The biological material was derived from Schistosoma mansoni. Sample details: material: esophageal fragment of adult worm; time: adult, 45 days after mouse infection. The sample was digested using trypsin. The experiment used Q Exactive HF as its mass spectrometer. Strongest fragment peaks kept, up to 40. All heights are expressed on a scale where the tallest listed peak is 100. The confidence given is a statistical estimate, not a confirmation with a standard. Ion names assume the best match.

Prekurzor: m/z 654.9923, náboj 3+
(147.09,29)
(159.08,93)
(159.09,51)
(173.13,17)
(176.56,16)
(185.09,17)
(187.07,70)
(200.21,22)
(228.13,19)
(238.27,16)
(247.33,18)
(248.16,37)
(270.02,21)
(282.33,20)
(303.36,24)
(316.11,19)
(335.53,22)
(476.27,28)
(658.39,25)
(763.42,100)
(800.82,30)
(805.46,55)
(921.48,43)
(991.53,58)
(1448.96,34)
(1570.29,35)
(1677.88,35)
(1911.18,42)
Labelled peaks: y2 +TK 248.16, y4 +DL 476.27, y7 +STV 763.42, y9 +SA 921.48, b2 +DA 187.07, b3 +E 316.11, a2 159.08, LN internal 228.13, W immonium 159.09
Call: DAEWLNEALSASTVDLTK
Est. probability: 0.90
Mods: none
Formula: C85H135N21O32
Intensity explained: 46%
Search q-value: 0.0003
Observed mass: 1961.955 Da
Order not fixed by the main ion series: D1-A2, W4-L9, S10-A11, S12-V14, D15-L16, T17-K18